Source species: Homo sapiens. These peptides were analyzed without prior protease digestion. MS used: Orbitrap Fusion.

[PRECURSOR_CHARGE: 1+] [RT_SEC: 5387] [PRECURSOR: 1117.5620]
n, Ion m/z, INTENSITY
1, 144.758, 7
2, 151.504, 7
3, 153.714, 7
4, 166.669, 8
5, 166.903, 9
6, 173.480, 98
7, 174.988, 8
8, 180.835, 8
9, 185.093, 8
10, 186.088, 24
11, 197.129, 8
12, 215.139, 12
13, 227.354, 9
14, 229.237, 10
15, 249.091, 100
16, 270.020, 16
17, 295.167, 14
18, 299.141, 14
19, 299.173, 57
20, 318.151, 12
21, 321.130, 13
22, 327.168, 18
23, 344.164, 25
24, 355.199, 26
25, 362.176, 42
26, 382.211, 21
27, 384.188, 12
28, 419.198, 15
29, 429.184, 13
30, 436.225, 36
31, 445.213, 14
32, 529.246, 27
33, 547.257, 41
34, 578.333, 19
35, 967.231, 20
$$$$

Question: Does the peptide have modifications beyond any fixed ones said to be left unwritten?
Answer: Yep: oxidation on M1.

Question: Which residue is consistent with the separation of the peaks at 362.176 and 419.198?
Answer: The peaks are 57.022 apart, matching glycine (G) with residue mass 57.021.

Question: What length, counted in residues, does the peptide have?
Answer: 9 residues in total.

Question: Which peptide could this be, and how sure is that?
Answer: M[+15.9949]TLGQIYYL (prob. 99%)

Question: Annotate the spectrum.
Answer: 249.09 b2; 299.17 internal LGQ; 362.18 b3; 547.26 b5; 529.25 b5-H2O; 355.20 b4-CH4SO; 419.20 b4; 295.17 y2; 185.09 b2-CH4SO

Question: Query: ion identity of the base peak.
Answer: m/z 249.091, ion b2, the first 2 residues (MT), charge 1+.

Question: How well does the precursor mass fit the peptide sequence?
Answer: Using the theoretical m/z of 1117.5598, one obtains an error of +2.0 ppm.

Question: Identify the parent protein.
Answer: Transmembrane emp24 domain-containing protein 2 (TMED2, Q15363), residues 183 to 191.

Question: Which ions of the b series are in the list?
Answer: b2, b3, b4 and b5.